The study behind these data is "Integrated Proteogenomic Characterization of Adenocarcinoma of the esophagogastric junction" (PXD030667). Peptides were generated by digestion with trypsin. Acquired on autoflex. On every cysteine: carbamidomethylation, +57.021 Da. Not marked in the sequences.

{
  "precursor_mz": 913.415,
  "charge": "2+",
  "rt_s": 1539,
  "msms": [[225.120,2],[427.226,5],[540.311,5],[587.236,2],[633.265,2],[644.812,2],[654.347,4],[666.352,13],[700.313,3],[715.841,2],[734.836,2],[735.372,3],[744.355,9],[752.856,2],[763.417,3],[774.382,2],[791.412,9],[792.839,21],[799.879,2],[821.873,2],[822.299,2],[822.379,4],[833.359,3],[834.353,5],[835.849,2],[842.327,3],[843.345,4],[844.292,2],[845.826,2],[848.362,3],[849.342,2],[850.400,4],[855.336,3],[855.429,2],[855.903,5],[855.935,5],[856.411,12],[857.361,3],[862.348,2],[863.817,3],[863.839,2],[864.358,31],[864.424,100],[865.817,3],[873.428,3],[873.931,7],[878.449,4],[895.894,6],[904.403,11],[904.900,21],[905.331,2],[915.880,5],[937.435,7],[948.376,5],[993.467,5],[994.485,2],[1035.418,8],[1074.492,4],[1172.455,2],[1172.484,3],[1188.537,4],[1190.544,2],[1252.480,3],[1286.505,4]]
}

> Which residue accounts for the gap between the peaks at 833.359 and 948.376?
Peak-to-peak difference 115.017; matches aspartate (D), residue mass 115.027.

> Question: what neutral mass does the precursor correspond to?
Computed: 1824.815 Da. Method: (m/z − 1.00728) × 2.

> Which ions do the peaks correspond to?
y5 666.352, y6 +S[Phospho] 833.359, y7 +D 948.376, y8 +S 1035.418, y9 +H 1172.484, y10 +N 1286.505, y11++ +L 700.313, y13++ +GQ 792.839, b4 427.226, b5 +L 540.311, b6 +N 654.347, b7 +H 791.412, b8 +S 878.449, b9 +D 993.467, y6-H3PO4 735.372, y7-H3PO4 850.400, y8-H3PO4 937.435, y9-H3PO4 1074.492, y10-H3PO4 1188.537, y14-NH3++ 848.362, b2-NH3 225.120, b7-NH3 774.382, a7 763.417, precursor-H3PO4++ 864.424, precursor-H2O++ 904.403, precursor-NH3++ 904.900

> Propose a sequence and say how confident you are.
IQGQLNHSDS[Phospho]SQYIR [0.90] or IQGQLNHSDSS[Phospho]QYIR [0.10]

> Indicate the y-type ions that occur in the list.
y5, y6, y7, y8, y9, y10, y11 and y13.

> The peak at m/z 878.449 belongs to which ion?
The ion b8 gives the peak at m/z 878.449; it corresponds to the first 8 residues (IQGQLNHS), charge 1+.

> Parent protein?
EVI5-like protein (EVI5L, Q96CN4), residues 676 to 690.

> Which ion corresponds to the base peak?
The ion precursor-H3PO4++ gives the peak at m/z 864.424; it corresponds to the whole peptide after loss of phosphoric acid.